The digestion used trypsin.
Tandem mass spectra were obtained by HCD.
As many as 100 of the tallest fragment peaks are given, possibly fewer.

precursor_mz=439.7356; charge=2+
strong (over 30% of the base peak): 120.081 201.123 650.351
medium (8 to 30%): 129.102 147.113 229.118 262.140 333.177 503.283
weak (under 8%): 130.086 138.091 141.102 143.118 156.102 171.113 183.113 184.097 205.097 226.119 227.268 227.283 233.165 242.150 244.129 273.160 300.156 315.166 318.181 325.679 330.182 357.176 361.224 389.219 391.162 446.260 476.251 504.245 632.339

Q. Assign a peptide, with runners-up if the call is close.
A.
1. DLFGIADK (very strong)

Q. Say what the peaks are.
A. 201.12 = a2 | 120.08 = imm(F) | 650.35 = y6 | 503.28 = y5 | 333.18 = y3 | 262.14 = y2 | 147.11 = y1 | 229.12 = b2 | 129.10 = y1-H2O | 318.18 = int. LFG | 143.12 = int. GI-CO | 446.26 = y4 | 205.10 = int. FG | 130.09 = y1-NH3 | 171.11 = int. GI | 357.18 = int. GIAD | 244.13 = y2-H2O | 242.15 = int. GIA | 389.22 = int. FGIA | 300.16 = int. IAD | 632.34 = y6-H2O | 315.17 = y3-H2O | 325.68 = y6^2